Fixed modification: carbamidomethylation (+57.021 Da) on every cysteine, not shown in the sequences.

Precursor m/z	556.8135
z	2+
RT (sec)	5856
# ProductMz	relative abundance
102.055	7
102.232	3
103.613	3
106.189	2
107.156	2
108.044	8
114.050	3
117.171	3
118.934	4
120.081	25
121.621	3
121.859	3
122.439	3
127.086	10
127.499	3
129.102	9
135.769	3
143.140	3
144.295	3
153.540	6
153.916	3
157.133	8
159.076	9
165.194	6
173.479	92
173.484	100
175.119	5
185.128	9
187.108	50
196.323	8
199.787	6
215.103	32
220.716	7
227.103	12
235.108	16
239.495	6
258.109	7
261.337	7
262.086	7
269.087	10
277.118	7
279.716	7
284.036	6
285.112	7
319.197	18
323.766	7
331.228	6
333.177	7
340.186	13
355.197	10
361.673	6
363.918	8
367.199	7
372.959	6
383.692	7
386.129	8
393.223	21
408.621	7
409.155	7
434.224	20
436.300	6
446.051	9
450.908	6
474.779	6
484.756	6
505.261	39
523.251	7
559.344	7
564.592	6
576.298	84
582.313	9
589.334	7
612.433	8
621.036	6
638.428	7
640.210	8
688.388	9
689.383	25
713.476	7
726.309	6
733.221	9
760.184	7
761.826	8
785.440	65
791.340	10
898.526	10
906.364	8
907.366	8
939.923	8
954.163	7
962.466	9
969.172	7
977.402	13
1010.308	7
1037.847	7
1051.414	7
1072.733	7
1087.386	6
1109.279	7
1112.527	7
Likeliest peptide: DVLPELLEGK (prob. 98%)
PTMs: none; Elemental formula: C50H85N11O17; Error: -0.0 ppm; Explained intensity: 18%; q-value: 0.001; From protein: Uncharacterized protein (CHLRE_14g627488v5, A0A2K3CYF3); Residues: 208-217; Organism: Chlamydomonas reinhardtii
Peak annotations: Imm-E at 102.055; y1-H2O at 129.102; a2 at 187.108; b2 at 215.103; y3 at 333.177; y7++ at 393.223; y5 at 559.344; y6 at 688.388; y7 at 785.440; y8 at 898.526
Probably co-isolated: GPVTCFEDALAADTAK, 3+, precursor 555.93. Ions: y3 at 319.197; b4 at 355.197; y4 at 434.224; y5 at 505.261; y6 at 576.298; y7 at 689.383; b7 at 791.340; b8 at 906.364; b9 at 977.402

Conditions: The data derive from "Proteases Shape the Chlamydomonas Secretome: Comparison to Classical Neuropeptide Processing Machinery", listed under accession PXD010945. Sampled organism(s): Chlamydomonas reinhardtii. Conditions of this sample: material: soluble secretome of mating gametes; extract: SDS-PAGE gel slice, tryptic digest. Protease used: trypsin. The measurements used Orbitrap Fusion as the mass spectrometer and HCD for fragmentation.